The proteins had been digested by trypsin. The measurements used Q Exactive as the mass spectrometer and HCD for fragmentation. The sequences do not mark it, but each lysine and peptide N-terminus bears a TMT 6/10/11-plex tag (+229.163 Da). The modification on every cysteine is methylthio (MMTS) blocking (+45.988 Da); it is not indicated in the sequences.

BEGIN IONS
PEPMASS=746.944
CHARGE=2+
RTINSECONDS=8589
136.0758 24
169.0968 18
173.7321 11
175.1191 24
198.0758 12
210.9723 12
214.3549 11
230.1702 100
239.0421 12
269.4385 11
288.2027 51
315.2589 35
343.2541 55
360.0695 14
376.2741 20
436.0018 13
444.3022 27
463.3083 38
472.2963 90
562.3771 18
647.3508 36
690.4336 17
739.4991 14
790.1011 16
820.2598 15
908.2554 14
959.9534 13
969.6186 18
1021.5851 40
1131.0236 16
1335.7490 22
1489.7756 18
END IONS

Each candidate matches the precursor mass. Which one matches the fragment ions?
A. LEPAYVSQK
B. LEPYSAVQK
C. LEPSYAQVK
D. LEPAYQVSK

Best fit: D
Matched fragment ions of the b and y series: 5 for A, 4 for B, 4 for C and 7 for D.

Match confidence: almost certain
Fragment assignments:
230.1702: intact tag
472.2963: b2
343.2541: b1
1021.5851: y7
463.3083: y2
315.2589: a1
444.3022: a2
136.0758: imm(Y)
376.2741: y1
169.0968: PA internal
562.3771: y3
690.4336: y4